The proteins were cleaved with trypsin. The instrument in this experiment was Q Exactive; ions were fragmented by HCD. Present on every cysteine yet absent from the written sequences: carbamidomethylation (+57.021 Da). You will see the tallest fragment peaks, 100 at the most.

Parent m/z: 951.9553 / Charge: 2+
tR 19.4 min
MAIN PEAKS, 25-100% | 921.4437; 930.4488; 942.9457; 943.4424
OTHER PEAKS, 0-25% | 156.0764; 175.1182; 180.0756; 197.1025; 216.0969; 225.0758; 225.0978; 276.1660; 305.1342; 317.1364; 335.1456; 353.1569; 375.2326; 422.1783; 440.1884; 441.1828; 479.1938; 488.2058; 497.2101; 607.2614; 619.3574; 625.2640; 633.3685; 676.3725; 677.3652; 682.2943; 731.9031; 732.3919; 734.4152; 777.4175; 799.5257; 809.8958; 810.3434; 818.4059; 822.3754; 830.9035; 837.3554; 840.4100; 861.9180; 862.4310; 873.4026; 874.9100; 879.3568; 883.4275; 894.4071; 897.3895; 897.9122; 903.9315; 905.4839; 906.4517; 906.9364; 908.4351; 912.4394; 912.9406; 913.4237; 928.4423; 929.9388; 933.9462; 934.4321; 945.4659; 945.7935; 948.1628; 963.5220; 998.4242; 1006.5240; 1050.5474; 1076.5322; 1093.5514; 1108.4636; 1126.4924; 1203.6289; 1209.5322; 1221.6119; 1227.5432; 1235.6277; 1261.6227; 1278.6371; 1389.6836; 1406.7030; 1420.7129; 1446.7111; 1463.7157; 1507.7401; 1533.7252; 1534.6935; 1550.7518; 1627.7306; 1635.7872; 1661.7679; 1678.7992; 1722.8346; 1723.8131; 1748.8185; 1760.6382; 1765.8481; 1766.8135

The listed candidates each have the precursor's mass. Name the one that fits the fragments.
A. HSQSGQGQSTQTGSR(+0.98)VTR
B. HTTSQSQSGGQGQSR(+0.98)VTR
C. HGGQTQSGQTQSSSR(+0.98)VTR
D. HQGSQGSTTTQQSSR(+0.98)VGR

Option A, HSQSGQGQSTQTGSR(+0.98)VTR. b and y ions matched: 29 for A, 8 for B, 7 for C and 5 for D.

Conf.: good, 90%
Annotated peaks: y1 at 175.1182; a2 at 197.1025; internal-SQ at 216.0969; b2 at 225.0978; y2 at 276.1660; b3-H2O at 335.1456; b3 at 353.1569; y3 at 375.2326; b4-H2O at 422.1783; b4 at 440.1884; b5-H2O at 479.1938; b5 at 497.2101; b6-H2O at 607.2614; y5 at 619.3574; b6 at 625.2640; y6 at 676.3725; b7 at 682.2943; y7 at 777.4175; b8 at 810.3434; y16-H2O^2+ at 830.9035; y17-NH3^2+ at 874.9100; b9-H2O at 879.3568; y17^2+ at 883.4275; b9 at 897.3895; y8 at 905.4839; precursor-H2O^2+ at 942.9457; precursor-NH3^2+ at 943.4424; b10 at 998.4242; y9 at 1006.5240; y10-NH3 at 1076.5322; y10 at 1093.5514; b11-H2O at 1108.4636; b11 at 1126.4924; y11-H2O at 1203.6289; b12-H2O at 1209.5322; y11 at 1221.6119; b12 at 1227.5432; y12-NH3 at 1261.6227; y12 at 1278.6371; y13-NH3 at 1389.6836; y13 at 1406.7030; y14-NH3 at 1446.7111; y14 at 1463.7157; y15-NH3 at 1533.7252; y15 at 1550.7518; b16 at 1627.7306; y16-NH3 at 1661.7679; y16 at 1678.7992; y17-NH3 at 1748.8185; y17 at 1765.8481